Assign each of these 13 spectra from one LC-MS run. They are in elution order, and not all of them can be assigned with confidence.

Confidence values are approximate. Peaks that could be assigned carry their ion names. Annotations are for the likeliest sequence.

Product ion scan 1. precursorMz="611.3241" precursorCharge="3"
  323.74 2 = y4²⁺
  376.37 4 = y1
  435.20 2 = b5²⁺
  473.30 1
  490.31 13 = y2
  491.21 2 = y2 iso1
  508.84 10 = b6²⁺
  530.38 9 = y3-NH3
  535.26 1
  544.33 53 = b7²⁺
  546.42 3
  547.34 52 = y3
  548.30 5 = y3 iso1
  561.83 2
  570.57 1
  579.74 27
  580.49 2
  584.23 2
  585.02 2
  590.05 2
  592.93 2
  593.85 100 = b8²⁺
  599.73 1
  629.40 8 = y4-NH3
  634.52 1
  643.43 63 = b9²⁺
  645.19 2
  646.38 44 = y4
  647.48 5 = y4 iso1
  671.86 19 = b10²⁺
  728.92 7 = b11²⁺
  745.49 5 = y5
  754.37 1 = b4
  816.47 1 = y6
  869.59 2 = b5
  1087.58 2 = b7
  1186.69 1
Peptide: (tmt)-HC(cam)NLDM(ox)AVVGNK(tmt) - confident
PTMs: a TMT 6/10/11-plex tag on the N-terminus, carbamidomethylation on C2, oxidation on M6 and a TMT 6/10/11-plex tag on K12
Error: +1.0 ppm
Order taken from the database: H1-L4

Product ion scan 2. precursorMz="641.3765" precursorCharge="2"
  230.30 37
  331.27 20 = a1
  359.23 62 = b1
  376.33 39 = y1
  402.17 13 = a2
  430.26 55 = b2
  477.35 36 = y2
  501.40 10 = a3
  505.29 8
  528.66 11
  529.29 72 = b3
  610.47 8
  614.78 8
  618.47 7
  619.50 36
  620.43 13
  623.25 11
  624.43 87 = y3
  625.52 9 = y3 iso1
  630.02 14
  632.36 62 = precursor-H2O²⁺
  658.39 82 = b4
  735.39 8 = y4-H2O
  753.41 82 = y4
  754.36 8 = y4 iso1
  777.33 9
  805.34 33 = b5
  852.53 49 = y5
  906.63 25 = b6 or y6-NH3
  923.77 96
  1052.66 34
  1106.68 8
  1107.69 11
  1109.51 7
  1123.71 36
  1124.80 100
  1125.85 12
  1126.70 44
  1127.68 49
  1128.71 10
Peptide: (tmt)-EAVEFTK(tmt) - confident
PTMs: a TMT 6/10/11-plex tag on the N-terminus and a TMT 6/10/11-plex tag on K7
Error: +0.2 ppm
Order taken from the database: none

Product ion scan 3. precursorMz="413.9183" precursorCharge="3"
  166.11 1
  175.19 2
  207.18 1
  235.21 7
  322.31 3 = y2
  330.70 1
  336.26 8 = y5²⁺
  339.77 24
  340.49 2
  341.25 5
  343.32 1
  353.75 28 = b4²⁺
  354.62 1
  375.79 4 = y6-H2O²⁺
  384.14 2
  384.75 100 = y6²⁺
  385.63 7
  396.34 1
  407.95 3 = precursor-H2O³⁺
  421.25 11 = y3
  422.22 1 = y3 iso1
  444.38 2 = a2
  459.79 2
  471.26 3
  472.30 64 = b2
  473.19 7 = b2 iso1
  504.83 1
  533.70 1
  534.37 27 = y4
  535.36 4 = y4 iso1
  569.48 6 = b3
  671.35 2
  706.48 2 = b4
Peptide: (tmt)-LEPHLVFR - confident
PTMs: a TMT 6/10/11-plex tag on the N-terminus
Error: -0.6 ppm
Order taken from the database: L1-E2, F7-R8

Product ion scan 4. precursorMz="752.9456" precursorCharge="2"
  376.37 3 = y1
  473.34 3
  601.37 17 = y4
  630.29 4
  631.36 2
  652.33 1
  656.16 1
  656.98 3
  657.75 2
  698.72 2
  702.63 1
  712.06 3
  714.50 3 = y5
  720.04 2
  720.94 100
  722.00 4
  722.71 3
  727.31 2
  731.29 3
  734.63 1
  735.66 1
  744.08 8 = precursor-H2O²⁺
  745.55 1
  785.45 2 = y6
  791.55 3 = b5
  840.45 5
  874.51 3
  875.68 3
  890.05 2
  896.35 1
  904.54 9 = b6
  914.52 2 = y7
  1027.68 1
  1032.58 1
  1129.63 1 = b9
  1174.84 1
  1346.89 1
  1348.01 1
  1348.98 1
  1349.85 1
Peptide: (tmt)-TM(ox)IEALPGAK(tmt) - confident
PTMs: a TMT 6/10/11-plex tag on the N-terminus, oxidation on M2 and a TMT 6/10/11-plex tag on K10
Error: +2.0 ppm
Order taken from the database: T1-I3, P7-A9

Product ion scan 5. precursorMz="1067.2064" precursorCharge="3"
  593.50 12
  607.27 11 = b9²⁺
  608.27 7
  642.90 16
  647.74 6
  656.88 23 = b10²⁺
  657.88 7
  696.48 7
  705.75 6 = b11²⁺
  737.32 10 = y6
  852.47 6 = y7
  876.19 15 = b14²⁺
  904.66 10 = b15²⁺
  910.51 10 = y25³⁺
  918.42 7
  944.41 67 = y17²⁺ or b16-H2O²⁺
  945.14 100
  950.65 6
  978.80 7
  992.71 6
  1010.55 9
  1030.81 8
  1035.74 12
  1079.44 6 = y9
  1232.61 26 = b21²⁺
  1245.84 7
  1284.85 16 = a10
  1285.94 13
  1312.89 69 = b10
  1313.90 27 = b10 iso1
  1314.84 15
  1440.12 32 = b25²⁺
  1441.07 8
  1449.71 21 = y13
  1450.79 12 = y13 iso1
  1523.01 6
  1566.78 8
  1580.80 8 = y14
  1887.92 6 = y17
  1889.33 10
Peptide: (tmt)-QLRPAAYPSVPPLMGPSENIDNEGDFR - probable
PTMs: a TMT 6/10/11-plex tag on the N-terminus
Error: +0.1 ppm
Order taken from the database: Q1-L2, R3-S9, P12-L13, P16-E18, N19-I20, N22-D25, F26-R27

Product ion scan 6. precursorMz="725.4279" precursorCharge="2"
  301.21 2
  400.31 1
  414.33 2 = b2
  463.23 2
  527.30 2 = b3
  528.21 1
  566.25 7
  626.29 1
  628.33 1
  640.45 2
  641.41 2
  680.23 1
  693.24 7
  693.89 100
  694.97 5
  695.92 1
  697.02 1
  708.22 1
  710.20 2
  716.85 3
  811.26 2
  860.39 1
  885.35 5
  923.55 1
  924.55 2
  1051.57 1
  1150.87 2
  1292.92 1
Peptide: (tmt)-ALILGGM(ox)GFIGR - probable
PTMs: a TMT 6/10/11-plex tag on the N-terminus and oxidation on M7
Error: +2.5 ppm
Order taken from the database: A1-L2, L4-R12

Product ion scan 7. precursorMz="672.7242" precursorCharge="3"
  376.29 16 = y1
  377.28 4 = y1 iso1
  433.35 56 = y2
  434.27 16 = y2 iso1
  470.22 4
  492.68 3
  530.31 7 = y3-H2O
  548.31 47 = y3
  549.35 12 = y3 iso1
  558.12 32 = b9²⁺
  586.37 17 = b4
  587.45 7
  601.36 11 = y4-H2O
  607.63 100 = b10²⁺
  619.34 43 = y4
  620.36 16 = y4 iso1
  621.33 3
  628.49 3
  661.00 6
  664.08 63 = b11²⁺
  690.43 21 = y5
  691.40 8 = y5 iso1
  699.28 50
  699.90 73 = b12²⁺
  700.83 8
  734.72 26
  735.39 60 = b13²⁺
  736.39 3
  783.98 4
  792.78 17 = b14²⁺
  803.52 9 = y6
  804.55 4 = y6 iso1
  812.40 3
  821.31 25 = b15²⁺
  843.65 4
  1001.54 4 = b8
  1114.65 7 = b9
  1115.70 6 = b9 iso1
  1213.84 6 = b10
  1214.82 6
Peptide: (tmt)-VGSLPC(cam)TGIVIAADGK(tmt) - confident
PTMs: a TMT 6/10/11-plex tag on the N-terminus, carbamidomethylation on C6 and a TMT 6/10/11-plex tag on K16
Error: +0.8 ppm
Order taken from the database: V1-L4, P5-G8

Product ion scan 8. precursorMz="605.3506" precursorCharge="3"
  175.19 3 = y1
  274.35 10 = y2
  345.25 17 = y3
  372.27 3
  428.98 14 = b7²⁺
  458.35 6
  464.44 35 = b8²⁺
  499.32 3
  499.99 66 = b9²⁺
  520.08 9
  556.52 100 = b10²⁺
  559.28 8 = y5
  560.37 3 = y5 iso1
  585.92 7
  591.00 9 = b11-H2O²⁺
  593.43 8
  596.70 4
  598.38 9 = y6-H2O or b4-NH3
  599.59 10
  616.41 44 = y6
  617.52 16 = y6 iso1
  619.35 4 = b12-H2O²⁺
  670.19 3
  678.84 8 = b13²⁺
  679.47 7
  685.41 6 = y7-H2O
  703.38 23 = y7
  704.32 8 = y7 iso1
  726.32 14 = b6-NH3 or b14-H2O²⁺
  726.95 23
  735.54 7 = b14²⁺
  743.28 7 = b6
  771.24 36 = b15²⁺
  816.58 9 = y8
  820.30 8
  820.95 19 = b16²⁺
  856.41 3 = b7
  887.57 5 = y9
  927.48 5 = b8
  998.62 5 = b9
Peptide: (tmt)-QGAEGALAALSGTLAVR - confident
PTMs: a TMT 6/10/11-plex tag on the N-terminus
Error: +2.2 ppm
Order taken from the database: Q1-A6

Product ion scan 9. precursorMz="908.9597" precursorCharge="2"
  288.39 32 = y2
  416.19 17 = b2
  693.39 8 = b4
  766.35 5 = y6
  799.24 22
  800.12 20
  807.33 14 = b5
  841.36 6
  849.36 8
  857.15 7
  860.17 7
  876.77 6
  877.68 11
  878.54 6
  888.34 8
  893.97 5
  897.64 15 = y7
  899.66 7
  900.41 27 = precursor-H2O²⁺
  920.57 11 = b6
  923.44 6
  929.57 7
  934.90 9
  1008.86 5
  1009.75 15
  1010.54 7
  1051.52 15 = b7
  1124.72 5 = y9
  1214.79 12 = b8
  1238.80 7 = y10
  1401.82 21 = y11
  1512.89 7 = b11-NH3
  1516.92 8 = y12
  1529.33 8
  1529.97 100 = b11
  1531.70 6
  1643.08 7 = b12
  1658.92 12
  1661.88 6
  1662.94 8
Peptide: (tmt)-ADYNNLMYSLDLR - confident
PTMs: a TMT 6/10/11-plex tag on the N-terminus
Error: +1.1 ppm
Order taken from the database: S9-D11

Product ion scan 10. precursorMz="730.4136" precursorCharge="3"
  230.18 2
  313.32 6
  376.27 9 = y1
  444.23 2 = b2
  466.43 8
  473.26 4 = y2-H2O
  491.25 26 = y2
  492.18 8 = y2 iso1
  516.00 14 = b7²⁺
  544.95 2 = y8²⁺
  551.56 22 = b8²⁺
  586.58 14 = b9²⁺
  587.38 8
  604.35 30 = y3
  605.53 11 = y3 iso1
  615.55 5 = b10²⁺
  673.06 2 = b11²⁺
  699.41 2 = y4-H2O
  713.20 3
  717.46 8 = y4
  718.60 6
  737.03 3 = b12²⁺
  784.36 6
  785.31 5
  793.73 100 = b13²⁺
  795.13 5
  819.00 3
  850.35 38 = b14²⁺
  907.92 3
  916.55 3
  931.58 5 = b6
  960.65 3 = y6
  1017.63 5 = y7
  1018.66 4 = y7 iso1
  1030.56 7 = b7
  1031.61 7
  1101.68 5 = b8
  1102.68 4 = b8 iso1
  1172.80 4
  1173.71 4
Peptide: (tmt)-ITPDQFVAAGDQLIDK(tmt) - confident
PTMs: a TMT 6/10/11-plex tag on the N-terminus and a TMT 6/10/11-plex tag on K16
Error: +2.0 ppm
Order taken from the database: I1-T2, P3-F6

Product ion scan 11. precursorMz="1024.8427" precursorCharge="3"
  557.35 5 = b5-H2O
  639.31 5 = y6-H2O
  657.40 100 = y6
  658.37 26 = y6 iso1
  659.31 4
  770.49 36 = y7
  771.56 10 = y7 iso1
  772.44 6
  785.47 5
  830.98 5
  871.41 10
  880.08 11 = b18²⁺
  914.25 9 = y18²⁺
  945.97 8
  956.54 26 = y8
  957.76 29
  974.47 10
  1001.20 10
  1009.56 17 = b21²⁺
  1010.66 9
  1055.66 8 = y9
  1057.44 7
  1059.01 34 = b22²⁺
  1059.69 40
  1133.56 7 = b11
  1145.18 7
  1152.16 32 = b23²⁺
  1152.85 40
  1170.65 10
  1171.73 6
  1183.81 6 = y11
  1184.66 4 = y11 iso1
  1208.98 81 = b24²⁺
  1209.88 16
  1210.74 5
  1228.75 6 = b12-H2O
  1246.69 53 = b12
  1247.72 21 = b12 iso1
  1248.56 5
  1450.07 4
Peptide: (tmt)-GGSGSGEGEGEIPGGMAVMGAVWLPGTQVR - possible

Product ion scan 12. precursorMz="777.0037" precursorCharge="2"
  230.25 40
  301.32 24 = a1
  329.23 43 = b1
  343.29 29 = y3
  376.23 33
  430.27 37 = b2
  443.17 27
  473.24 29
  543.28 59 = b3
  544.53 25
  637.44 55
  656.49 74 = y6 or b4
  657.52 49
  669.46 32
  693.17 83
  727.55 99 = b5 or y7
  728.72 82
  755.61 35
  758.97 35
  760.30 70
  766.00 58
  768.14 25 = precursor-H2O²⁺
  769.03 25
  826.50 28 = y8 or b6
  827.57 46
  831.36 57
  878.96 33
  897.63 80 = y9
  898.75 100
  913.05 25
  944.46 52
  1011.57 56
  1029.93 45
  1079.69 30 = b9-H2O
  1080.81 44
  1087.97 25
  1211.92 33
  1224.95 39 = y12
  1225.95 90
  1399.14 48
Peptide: (tmt)-VTLLAVASLLPAR - confident
PTMs: a TMT 6/10/11-plex tag on the N-terminus
Error: +0.9 ppm
Order taken from the database: A5-L10, P11-R13

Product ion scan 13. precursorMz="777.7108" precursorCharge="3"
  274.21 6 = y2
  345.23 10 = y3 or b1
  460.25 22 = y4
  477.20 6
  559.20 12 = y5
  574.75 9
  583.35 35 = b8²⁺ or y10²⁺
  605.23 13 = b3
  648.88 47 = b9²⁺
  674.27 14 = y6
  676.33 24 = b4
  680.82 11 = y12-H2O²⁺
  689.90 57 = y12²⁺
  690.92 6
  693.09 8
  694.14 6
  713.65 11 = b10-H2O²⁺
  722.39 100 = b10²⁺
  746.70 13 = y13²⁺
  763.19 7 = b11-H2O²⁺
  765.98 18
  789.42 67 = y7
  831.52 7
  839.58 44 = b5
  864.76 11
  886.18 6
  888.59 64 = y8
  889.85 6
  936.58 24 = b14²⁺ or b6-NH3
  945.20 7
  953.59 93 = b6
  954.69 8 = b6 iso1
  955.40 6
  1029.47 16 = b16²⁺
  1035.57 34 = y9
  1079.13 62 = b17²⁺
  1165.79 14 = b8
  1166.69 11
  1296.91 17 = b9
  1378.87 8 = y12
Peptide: (tmt)-DLFAYNPDMFVDDVDAVR - confident
PTMs: a TMT 6/10/11-plex tag on the N-terminus
Error: +0.6 ppm
Order taken from the database: D1-F3, P7-D8, D15-A16

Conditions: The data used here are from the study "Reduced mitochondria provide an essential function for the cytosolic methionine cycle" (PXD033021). The sample was sourced from Paratrimastix pyriformis. Sample details: material: cells; tmt channels: differential centrifugation subcellular fractions (LOPIT). Digestion protease: trypsin. Mass spectrometer: Orbitrap Fusion. Fragmentation method: CID. Fragments were measured at unit resolution, so match them within 0.5 m/z.